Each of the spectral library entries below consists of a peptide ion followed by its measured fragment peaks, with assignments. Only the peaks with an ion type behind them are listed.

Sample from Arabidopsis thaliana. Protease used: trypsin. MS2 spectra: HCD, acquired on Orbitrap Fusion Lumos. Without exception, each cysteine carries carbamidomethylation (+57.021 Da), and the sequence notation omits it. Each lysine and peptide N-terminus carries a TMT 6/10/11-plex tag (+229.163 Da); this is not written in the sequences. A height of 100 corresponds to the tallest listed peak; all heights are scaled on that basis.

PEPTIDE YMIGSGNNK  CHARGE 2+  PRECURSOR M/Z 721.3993
230.170 | 100 = tag ion / 524.275 | 41 = b2 / 805.437 | 40 = y6 / 393.234 | 32 = b1 / 918.520 | 25 = y7 / 376.277 | 21 = y1
1049.558 | 19 = y8 / 637.359 | 18 = b3 / 712.889 | 16 = precursor-17^2+ / 694.379 | 14 = b4 / 365.240 | 12 = a1 / 748.414 | 10 = y5
661.381 | 8 = y4 / 496.280 | 8 = a2 / 490.320 | 7 = y2 / 952.475 | 6 = b7 / 781.412 | 6 = b5 / 609.363 | 6 = a3
604.363 | 6 = y3
Confidence: 99%

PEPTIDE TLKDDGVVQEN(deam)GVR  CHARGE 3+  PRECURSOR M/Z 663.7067
331.209 | 100 = y3 / 516.311 | 94 = b5^2+ / 230.170 | 67 = tag ion / 829.953 | 58 = b11^2+ / 958.493 | 39 = y9 / 175.119 | 37 = y1
594.355 | 34 = b7^2+ / 643.891 | 27 = b8^2+ / 458.797 | 26 = b4^2+ / 446.235 | 25 = y4 / 707.918 | 18 = b9^2+ / 658.034 | 16 = precursor-17^3+
907.992 | 13 = b13^2+
Confidence: 99%

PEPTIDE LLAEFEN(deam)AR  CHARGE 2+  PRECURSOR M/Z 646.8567
246.156 | 100 = y2 / 1047.553 | 55 = b7 / 230.170 | 34 = tag ion / 656.417 | 23 = b4 / 175.119 | 22 = y1 / 343.255 | 20 = b1
950.455 | 15 = y8 / 315.260 | 13 = a1 / 837.373 | 12 = y7 / 456.338 | 12 = b2 / 932.528 | 10 = b6 / 120.081 | 9 = immonium F
527.375 | 9 = b3 / 803.487 | 8 = b5 / 158.092 | 6 = y1-17 / 637.294 | 6 = y5 / 361.186 | 5 = y3 / 229.129 | 5 = y2-17
628.420 | 5 = a4
Confidence: 99%

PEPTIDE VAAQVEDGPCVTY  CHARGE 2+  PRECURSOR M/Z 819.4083
599.372 | 100 = b4 / 999.532 | 85 = b8 / 942.510 | 79 = b7 / 698.441 | 75 = b5 / 827.483 | 64 = b6 / 230.170 | 31 = tag ion
471.313 | 28 = b3 / 283.129 | 21 = y2 / 329.239 | 19 = b1 / 400.276 | 18 = b2 / 258.091 | 17 = internal PC / 981.522 | 13 = b8-18
182.081 | 12 = y1 / 571.377 | 12 = a4 / 315.112 | 11 = internal GPC / 230.096 | 10 = internal PC-28 / 670.445 | 10 = a5 / 1256.615 | 9 = b10
201.123 | 9 = internal VT / 301.243 | 7 = a1 / 799.488 | 6 = a6
Confidence: 99%